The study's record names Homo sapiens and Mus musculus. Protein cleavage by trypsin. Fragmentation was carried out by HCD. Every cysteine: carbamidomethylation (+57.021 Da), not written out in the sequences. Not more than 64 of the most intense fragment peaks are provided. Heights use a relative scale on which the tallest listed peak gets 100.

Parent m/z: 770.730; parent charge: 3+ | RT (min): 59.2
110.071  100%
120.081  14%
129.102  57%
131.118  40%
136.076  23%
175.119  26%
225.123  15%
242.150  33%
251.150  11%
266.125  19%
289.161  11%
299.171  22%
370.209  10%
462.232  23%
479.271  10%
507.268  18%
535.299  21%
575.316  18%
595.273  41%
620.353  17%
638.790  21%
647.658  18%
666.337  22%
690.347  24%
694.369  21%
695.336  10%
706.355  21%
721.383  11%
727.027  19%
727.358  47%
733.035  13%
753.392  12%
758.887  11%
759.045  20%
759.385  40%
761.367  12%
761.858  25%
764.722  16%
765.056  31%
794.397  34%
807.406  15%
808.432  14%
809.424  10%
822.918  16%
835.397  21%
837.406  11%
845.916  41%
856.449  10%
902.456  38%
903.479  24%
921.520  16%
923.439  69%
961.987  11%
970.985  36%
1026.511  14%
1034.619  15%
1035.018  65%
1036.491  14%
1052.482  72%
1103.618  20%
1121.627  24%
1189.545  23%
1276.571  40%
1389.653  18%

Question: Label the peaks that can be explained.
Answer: 175.119 -> y1 +R | 289.161 -> y2 +N | 535.299 -> y4 +FV | 666.337 -> y5 +M | 794.397 -> y6 +Q | 923.439 -> y7 +E | 1052.482 -> y8 +E | 1189.545 -> y9 +H | 595.273 -> y9++ | 1276.571 -> y10 +S | 638.790 -> y10++ | 1389.653 -> y11 +L | 695.336 -> y11++ | 845.916 -> y14++ +TSI | 902.456 -> y15++ +L | 970.985 -> y16++ +H | 1035.018 -> y18++ +GA | 690.347 -> y18+++ | 733.035 -> y19+++ +Q | 242.150 -> b2 +LQ | 299.171 -> b3 +G | 370.209 -> b4 +A | 507.268 -> b5 +H | 620.353 -> b6 +L | 808.432 -> b8 +TS | 921.520 -> b9 +I | 1121.627 -> b11 +LS | 694.369 -> b13++ +HE | 758.887 -> b14++ +E | 822.918 -> b15++ +Q | 837.406 -> y14-NH3++ | 1026.511 -> y18-NH3++ | 225.123 -> b2-NH3 | 1103.618 -> b11-H2O | 479.271 -> a5 | 764.722 -> precursor-H2O+++ | 765.056 -> precursor-NH3+++ | 251.150 -> int HL | 266.125 -> int GAH | 110.071 -> imm. H | 120.081 -> imm. F

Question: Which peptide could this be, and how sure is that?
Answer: LQGAHLTSILSHEEQMFVNR [probable]